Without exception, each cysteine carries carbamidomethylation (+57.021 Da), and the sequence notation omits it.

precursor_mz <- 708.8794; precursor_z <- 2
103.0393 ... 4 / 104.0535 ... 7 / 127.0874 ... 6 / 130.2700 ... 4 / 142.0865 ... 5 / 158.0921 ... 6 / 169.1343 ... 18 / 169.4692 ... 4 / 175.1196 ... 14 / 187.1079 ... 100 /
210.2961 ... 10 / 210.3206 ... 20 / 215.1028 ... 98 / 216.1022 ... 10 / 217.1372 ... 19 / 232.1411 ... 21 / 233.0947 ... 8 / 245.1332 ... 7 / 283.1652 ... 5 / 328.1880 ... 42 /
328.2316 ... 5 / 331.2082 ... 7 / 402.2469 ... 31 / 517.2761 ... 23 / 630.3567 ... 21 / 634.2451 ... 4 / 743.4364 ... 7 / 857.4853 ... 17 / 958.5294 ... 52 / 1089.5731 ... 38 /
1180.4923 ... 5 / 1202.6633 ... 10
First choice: DVLMTNLLDAVGR (prob. 0.99)
PTMs: none | Elemental formula: C60H105N17O20S | Error: -0.0 ppm | Intensity explained: 84% | Backbone bonds with an ion: 11 of 12 | Species: Cupriavidus necator
Interpreted peaks: [(187.1079, "a2"), (215.1028, "b2"), (958.5294, "y9"), (328.1880, "b3"), (1089.5731, "y10"), (402.2469, "y4"), (517.2761, "y5"), (630.3567, "y6"), (232.1411, "y2"), (217.1372, "int LM-28"), (857.4853, "y8"), (175.1196, "y1"), (1202.6633, "y11"), (233.0947, "int MT"), (743.4364, "y7"), (245.1332, "int LM"), (104.0535, "Imm-M"), (331.2082, "y3"), (158.0921, "y1-17")]

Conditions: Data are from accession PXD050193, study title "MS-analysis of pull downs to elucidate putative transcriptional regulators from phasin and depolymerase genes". Derived from Cupriavidus necator H16. The sample: strain: Re2058/pCB113 (derived from H16); material: promoter pull-down eluate from crude protein extract; medium: mineral salts medium with canola oil and urea; treatment: promoter DNA pull-down. Protease used: trypsin. These spectra were measured on Q Exactive HF. Where isotope peaks gave a fragment's charge, it was converted to its singly charged m/z.